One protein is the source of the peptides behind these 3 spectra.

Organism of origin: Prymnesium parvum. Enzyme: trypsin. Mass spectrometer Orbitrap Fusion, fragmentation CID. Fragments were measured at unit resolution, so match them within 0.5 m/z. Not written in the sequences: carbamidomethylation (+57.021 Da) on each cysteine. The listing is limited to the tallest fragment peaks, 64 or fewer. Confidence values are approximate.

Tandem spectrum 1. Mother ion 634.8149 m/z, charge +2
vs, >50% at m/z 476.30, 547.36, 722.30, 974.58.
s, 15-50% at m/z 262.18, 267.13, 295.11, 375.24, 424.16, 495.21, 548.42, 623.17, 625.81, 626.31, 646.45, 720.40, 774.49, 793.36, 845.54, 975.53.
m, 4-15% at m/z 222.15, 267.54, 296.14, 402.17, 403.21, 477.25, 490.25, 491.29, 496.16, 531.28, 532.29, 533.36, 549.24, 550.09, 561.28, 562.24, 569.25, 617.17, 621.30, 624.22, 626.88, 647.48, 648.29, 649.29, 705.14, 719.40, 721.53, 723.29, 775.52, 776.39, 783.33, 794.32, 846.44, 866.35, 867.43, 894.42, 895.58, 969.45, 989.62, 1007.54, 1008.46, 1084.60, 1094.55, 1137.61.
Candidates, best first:
  MYEAQVATLSR | 0.99
Matched peaks: y2 at 262.18 | a2 at 267.13 | b2 at 295.11 | y3 at 375.24 | b3 at 424.16 | y4 at 476.30 | b4 at 495.21 | b4 13C at 496.16 | y5 at 547.36 | y5 13C at 548.42 | y10 2+ at 569.25 | b5 at 623.17 | b5 13C at 624.22 | prec-H2O 2+ at 625.81 | y6 at 646.45 | y6 13C at 647.48 | b6 at 722.30 | b6 13C at 723.29 | y7 at 774.49 | y7 13C at 775.52 | b7 at 793.36 | b7 13C at 794.32 | y8 at 845.54 | y8 13C at 846.44 | a8 at 866.35 | b8 at 894.42 | b8 13C at 895.58 | y9 at 974.58 | y9 13C at 975.53 | b9-H2O at 989.62 | b9 at 1007.54 | b9 13C at 1008.46 | b10 at 1094.55 | y10 at 1137.61

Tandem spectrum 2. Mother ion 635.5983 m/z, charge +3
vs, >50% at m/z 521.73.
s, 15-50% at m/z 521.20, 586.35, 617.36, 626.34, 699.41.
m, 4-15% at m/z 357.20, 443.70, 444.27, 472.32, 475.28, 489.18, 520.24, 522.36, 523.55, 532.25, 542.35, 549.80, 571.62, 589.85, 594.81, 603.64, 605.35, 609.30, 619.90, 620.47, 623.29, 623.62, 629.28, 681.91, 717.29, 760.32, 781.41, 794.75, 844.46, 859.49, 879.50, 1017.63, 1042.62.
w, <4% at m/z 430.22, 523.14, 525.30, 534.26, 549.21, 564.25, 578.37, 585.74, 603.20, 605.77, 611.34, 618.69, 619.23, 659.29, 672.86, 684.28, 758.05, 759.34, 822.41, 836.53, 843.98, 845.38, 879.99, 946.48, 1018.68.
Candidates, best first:
  CTVHADCDSCINDPLK | 0.99
Matched peaks: y3 at 357.20 | y4 at 472.32 | b9 2+ at 523.55 | y5 at 586.35 | b10 2+ at 603.64 | y10 2+ at 611.34 | b6 at 684.28 | y6 at 699.41 | b12 2+ at 717.29 | y14 2+ at 822.41 | b7 at 844.46 | b7 13C at 845.38 | y7 at 859.49 | y8 at 946.48

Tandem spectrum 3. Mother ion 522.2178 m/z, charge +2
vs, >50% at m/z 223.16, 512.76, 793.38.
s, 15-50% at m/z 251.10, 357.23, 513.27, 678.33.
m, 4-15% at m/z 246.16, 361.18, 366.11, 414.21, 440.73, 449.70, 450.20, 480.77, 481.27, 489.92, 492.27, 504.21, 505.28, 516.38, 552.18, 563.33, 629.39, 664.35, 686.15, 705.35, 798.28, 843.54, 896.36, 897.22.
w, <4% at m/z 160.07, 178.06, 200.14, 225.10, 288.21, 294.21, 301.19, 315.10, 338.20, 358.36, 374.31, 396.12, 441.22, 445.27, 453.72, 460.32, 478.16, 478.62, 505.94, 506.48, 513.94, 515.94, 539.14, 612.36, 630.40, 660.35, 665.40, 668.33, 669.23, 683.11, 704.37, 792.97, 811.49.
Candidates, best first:
  SYDDAMDVK | 0.99
Matched peaks: a2 at 223.16 | y2 at 246.16 | b2 at 251.10 | a3 at 338.20 | y3 at 361.18 | b3 at 366.11 | b4 at 481.27 | y4 at 492.27 | prec-H2O 2+ at 512.76 | b5 at 552.18 | y5 at 563.33 | y6-H2O at 660.35 | y6 at 678.33 | y7 at 793.38 | b7 at 798.28

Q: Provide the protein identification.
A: Uncharacterized protein (AB1Y20_002485, A0AB34JAR8).

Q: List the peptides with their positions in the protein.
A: MYEAQVATLSR (190-200), CTVHADCDSCINDPLK (323-338), SYDDAMDVK (654-662).

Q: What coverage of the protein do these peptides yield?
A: That is 36 of 686 residues, so 5%.